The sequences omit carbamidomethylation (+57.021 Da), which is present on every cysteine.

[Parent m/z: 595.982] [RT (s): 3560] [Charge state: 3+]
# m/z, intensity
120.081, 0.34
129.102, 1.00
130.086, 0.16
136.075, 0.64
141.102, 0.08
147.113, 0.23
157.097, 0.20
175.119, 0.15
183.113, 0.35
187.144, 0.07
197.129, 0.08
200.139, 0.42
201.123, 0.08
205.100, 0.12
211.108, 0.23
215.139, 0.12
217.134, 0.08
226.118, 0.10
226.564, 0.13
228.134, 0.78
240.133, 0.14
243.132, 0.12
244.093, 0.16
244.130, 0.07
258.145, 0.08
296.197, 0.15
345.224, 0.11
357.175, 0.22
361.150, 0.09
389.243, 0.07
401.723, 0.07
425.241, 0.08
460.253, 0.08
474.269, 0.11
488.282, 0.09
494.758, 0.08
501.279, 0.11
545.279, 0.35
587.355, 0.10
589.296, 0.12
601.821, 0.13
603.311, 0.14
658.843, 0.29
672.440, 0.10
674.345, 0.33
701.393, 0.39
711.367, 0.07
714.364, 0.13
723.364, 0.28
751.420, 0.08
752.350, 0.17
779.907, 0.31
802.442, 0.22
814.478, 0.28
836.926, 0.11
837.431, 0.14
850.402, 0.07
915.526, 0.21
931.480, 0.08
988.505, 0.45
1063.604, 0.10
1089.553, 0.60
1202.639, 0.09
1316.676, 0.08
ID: LNLENITGEKAEELGR
Confidence in the match: high
Modifications: none | Chemical formula: C75H128N22O28 | Monoisotopic mass: 1784.9268 Da | Explained intensity: 53% | Neutral mass: 1784.924 Da
Fragment ions:
228.134 → b2
1089.553 → y10
988.505 → y9
200.139 → a2
545.279 → y10++
674.345 → y6
779.907 → y14++
658.843 → y12++
723.364 → y13++
211.108 → b2-NH3
357.175 → internal-NLE
802.442 → y7
244.093 → internal-EN
175.119 → y1
603.311 → y5
240.133 → internal-EK-H2O
837.431 → y15++ isotope
601.821 → y11++
714.364 → y13-H2O++
215.139 → internal-IT
243.132 → internal-LE
836.926 → y15++
474.269 → y4
345.224 → y3
1202.639 → y11
931.480 → y8
494.758 → y9++
1316.676 → y12
258.145 → internal-EK
197.129 → internal-IT-H2O
187.144 → internal-IT-CO
401.723 → y7++
Apparently also in the isolation window: GGYTINVELAR [z=2] - y4 488.282, y5 587.355, y6 701.393, y7 814.478, y8 915.526

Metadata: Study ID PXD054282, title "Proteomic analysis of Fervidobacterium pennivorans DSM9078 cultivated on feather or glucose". The analysed material came from Fervidobacterium pennivorans DSM 9078. Protease for the digest: trypsin. Run on Orbitrap Exploris 480.